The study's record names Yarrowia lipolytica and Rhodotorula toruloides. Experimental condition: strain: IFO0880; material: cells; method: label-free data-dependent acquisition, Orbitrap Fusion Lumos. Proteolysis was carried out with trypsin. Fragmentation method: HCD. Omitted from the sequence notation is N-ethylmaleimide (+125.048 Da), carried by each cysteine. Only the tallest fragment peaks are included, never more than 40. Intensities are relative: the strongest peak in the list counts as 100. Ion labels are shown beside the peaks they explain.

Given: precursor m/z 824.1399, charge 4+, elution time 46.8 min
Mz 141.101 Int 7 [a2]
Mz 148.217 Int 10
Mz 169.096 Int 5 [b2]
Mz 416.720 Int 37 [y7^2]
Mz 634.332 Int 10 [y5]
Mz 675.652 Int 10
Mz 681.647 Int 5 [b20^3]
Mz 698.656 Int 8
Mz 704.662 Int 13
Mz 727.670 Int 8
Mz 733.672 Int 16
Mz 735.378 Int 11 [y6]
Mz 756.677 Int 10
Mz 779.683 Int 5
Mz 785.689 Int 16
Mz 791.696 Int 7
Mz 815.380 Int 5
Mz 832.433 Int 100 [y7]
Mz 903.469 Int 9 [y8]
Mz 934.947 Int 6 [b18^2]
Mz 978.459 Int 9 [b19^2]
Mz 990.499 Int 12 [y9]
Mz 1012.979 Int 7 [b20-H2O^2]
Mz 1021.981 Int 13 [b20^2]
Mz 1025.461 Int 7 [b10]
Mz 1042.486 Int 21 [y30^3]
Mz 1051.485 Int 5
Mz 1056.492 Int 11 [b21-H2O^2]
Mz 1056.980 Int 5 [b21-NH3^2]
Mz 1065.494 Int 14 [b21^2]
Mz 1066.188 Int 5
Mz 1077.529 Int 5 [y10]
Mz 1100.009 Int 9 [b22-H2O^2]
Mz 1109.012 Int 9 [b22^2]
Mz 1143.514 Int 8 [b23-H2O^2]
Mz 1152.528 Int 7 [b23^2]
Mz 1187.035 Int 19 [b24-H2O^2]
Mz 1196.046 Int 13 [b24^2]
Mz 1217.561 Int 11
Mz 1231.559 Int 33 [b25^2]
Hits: {"PASADRQPSDATAERPFASSSSSSAPTSMLQR": "90%"}
Modified residues: none | Formula: C134H217N43O52S | Theoretical neutral mass: 3292.5378 Da | Error: -2.2 ppm | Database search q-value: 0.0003 | Measured neutral mass: 3292.530 Da | Residues whose order the peaks leave open: P1-A2, S3-D10, A11-A18, S28-R32